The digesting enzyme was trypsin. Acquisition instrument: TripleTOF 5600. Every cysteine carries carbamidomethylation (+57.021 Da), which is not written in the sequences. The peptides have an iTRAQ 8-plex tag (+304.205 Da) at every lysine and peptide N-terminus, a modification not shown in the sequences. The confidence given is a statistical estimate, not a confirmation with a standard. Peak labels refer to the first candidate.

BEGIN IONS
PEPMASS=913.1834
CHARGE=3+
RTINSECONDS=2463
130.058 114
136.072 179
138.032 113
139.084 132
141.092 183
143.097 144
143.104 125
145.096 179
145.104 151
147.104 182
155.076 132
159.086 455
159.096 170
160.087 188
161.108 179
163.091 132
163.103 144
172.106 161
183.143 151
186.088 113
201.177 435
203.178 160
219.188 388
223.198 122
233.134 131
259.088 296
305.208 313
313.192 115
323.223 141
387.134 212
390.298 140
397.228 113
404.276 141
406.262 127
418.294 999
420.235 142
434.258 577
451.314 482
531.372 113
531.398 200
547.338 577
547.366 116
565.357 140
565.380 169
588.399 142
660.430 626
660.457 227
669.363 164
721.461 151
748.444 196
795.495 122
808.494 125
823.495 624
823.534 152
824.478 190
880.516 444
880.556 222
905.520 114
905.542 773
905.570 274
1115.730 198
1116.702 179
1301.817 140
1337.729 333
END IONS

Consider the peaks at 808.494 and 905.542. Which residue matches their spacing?
Taking the difference yields 97.048, in agreement with proline (P), residue mass 97.053.

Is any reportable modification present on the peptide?
The answer is no.

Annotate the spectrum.
905.542 [y6], 660.430 [b3], 823.495 [b4], 547.338 [b2], 434.258 [b1], 451.314 [y1], 880.516 [b5], 387.134 [PCE internal], 721.461 [y4], 565.357 [y2], 406.262 [a1], 808.494 [y5], 795.495 [a4], 397.228 [WPL internal]

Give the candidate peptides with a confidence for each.
EILYGPCEAVWPLPSGVNK
Probability correct: 0.99

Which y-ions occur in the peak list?
y1, y2, y4, y5 and y6.

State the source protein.
SHSP domain-containing protein (Ahy_B07g088599, A0A444YEY7), residues 231 to 249 (shared; other genes: 1).

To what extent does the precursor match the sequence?
The m/z calculates to 913.1663, so the error is +18.7 ppm.